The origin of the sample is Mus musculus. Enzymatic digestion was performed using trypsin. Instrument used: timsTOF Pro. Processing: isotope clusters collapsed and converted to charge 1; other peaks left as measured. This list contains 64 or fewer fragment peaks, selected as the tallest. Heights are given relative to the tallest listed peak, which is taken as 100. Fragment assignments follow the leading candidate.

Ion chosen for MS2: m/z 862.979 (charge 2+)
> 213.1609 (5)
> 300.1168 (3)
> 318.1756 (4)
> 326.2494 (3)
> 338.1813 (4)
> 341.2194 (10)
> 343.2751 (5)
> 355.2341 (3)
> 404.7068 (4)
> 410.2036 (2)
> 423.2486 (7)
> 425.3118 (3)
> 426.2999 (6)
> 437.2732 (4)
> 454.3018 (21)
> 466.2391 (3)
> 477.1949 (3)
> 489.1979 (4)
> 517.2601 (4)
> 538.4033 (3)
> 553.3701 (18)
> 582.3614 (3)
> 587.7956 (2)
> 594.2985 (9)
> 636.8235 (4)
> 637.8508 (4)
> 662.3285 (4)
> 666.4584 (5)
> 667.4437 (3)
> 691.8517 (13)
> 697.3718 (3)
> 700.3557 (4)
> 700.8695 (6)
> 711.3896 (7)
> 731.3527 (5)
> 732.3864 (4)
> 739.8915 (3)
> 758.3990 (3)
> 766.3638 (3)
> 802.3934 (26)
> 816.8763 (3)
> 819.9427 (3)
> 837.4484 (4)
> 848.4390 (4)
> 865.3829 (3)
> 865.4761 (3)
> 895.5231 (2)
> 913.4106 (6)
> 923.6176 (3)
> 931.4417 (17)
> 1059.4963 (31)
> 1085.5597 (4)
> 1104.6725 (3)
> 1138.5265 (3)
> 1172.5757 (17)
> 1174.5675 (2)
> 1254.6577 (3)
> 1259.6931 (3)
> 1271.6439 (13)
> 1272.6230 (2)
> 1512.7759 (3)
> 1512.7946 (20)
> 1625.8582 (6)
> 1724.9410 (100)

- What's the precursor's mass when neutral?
  With 1.00728 as the proton mass, (m/z − 1.00728) × 2 = 1723.943 Da.

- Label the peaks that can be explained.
  338.1813	y2 +YR
466.2391	y3 +Q
594.2985	y4 +Q
731.3527	y5 +H
802.3934	y6 +A
931.4417	y7 +E
1059.4963	y8 +Q
1172.5757	y9 +L
1271.6439	y10 +V
700.3557	y11²⁺ +Q
1512.7946	y12 +L
1625.8582	y13 +L
213.1609	b2 +VL
454.3018	b4 +LQ
553.3701	b5 +V
666.4584	b6 +L
1259.6931	b11
691.8517	y11-NH3²⁺
437.2732	b4-NH3
1724.9410	precursor
341.2194	int LQV
355.2341	int LLQ

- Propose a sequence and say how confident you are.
  * VLLQVLQEAHQQYR (0.99)